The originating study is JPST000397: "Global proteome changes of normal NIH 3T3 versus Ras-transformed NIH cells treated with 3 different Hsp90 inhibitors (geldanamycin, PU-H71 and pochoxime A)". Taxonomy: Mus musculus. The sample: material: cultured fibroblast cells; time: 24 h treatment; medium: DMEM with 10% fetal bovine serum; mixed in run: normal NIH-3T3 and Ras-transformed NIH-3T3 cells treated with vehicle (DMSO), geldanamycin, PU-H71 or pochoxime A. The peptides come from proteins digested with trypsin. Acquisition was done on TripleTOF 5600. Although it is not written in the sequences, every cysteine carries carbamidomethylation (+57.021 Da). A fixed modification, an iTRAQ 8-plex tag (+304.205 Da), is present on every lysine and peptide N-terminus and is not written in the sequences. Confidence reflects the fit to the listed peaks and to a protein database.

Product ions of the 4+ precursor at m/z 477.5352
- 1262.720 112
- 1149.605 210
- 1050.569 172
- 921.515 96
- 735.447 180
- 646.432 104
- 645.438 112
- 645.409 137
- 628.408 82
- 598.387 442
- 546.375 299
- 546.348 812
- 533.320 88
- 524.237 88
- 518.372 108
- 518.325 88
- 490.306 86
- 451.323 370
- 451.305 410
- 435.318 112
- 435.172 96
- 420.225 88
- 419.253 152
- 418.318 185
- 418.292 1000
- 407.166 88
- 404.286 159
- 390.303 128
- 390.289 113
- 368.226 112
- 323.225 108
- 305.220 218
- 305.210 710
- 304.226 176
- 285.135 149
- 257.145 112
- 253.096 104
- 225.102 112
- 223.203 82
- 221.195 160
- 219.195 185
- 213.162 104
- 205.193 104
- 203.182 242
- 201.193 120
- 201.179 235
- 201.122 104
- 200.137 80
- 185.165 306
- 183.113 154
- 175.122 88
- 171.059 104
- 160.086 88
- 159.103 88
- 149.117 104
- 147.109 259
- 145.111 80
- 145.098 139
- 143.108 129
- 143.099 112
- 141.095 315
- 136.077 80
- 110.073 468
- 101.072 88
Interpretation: IQVLVEADHFK
Chance of being right: 99%
Calculated monoisotopic mass: 1906.1138 Da; Precursor mass error: -1.1 ppm; Bonds covered: 9 of 10; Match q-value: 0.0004; Source protein: Galectin-3 (Lgals3, P16110); Residues: 214-224
Assignments: 451.323 = y1, 598.387 = y2, 735.447 = y3, 368.226 = y3(2+), 921.515 = y5, 1050.569 = y6, 1149.605 = y7, 1262.720 = y8, 418.292 = b1, 546.348 = b2, 628.408 = b3-NH3, 390.303 = a1, 101.072 = Imm-Q, 110.073 = Imm-H